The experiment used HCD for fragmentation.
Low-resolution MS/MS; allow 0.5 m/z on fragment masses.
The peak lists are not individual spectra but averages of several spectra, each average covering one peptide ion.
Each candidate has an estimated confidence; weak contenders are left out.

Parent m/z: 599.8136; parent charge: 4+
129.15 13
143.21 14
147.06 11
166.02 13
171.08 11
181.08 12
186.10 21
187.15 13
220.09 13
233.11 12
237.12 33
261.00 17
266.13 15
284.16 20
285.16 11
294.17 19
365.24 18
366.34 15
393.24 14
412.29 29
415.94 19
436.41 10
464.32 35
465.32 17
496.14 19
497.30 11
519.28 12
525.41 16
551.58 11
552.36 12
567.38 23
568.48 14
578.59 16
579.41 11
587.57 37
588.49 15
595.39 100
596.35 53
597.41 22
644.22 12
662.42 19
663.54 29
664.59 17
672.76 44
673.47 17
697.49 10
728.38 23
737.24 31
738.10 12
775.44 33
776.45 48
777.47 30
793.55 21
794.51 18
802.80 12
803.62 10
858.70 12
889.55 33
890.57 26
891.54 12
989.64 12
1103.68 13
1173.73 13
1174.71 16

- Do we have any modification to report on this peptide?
  The answer is no.

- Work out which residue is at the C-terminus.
  K = lysine.

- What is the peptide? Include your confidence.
  VHGVAMPTMEGIANVLNHIGAHK, almost certain

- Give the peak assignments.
  129.15 [y_1-H2O]; 147.06 [y_1]; 237.12 [b_2]; 266.13 [a_3 or y_2-H2O]; 284.16 [y_2]; 294.17 [b_3]; 365.24 [a_4]; 393.24 [b_4]; 412.29 [y_4]; 464.32 [b_5]; 525.41 [y_5]; 567.38 [a_6]; 587.57 [y_11++]; 595.39 [b_6]; 644.22 [y_12++]; 662.42 [y_6]; 672.76 [y_13++]; 737.24 [y_14++]; 775.44 [b_8-H2O]; 776.45 [y_7]; 777.47 [y_7 13C]; 793.55 [b_8 or y_15-H2O++]; 889.55 [y_8]; 1173.73 [y_11]

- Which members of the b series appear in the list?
  b2, b3, b4, b5 and b6.